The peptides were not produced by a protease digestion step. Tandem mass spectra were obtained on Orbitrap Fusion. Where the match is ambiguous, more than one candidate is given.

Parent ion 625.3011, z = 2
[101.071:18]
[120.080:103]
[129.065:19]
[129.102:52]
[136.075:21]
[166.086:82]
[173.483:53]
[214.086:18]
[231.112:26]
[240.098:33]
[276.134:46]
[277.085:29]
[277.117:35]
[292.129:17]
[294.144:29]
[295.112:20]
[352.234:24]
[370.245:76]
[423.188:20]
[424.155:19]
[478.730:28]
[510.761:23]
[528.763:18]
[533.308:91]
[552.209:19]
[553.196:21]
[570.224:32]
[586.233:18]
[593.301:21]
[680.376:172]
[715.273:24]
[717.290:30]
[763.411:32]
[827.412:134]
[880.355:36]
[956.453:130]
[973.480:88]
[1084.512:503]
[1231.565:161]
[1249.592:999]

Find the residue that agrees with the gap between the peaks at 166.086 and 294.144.
Gap: 128.058 | Match: glutamine (Q) | Residue mass: 128.059

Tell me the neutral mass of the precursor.
Subtract 1.00728 from the m/z and multiply the result by 2: 1248.588 Da.

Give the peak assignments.
  101.071 Q immonium
  120.080 F immonium
  136.075 Y immonium
  166.086 y1
  276.134 y2-H2O
  277.085 int. M(ox)E
  277.117 y2-NH3
  292.129 int. QY
  294.144 y2
  295.112 int. FM(ox)
  352.234 b3-H2O
  370.245 b3
  423.188 y3
  424.155 int. FM(ox)E
  478.730 b7++
  533.308 b4
  552.209 y4-H2O
  553.196 y4-NH3
  570.224 y4
  586.233 int. QYFM(ox)
  593.301 precursor-CH4SO++
  680.376 b5
  717.290 y5
  763.411 b6-CH4SO
  827.412 b6
  880.355 y6
  956.453 b7
  1084.512 b8
  1249.592 precursor

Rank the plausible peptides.
KLQYFM(ox)EQF [99%]

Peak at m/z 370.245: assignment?
m/z: 370.245 | Ion: b3 | Description: the first 3 residues (KLQ), charge 1+

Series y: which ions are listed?
y1, y2, y3, y4, y5 and y6.